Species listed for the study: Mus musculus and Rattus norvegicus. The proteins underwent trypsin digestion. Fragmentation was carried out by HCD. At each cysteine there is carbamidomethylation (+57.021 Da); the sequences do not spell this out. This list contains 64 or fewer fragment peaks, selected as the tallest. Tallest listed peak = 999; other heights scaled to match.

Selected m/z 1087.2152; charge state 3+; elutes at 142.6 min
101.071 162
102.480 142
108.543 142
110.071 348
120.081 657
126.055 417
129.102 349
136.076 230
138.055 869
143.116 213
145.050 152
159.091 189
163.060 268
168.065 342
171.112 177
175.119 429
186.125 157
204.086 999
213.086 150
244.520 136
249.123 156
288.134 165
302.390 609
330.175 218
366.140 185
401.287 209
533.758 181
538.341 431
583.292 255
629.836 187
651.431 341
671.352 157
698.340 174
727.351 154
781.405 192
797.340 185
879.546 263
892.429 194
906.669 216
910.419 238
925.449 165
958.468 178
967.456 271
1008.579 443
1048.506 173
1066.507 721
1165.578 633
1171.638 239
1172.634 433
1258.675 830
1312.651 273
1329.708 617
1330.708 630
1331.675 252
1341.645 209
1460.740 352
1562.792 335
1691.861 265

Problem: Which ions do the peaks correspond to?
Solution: {"immonium H": 110.071, "immonium F": 120.081, "immonium Y": 136.076, "a2": 143.116, "b2": 171.112, "y1": 175.119, "internal FT": 249.123, "y3": 401.287, "b11²⁺": 533.758, "y4": 538.341, "b12²⁺": 583.292, "y10²⁺": 629.836, "y5": 651.431, "b14-H2O²⁺": 698.340, "y13²⁺": 781.405, "b8": 797.340, "y7": 879.546, "b9-H2O": 892.429, "b9": 910.419, "b10": 967.456, "y8": 1008.579, "b11-H2O": 1048.506, "b11": 1066.507, "b12": 1165.578, "y9": 1171.638, "y10": 1258.675, "b13": 1312.651, "y11": 1329.708, "y11+i": 1330.708, "y12": 1460.740}

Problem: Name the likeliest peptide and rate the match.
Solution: {"GIEASHSDLGVVFTGVETMASYEEVLHLLR": 0.99}

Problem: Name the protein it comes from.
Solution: Calsyntenin-1 (Clstn1, Q9EPL2, Mus musculus), residues 747 to 776.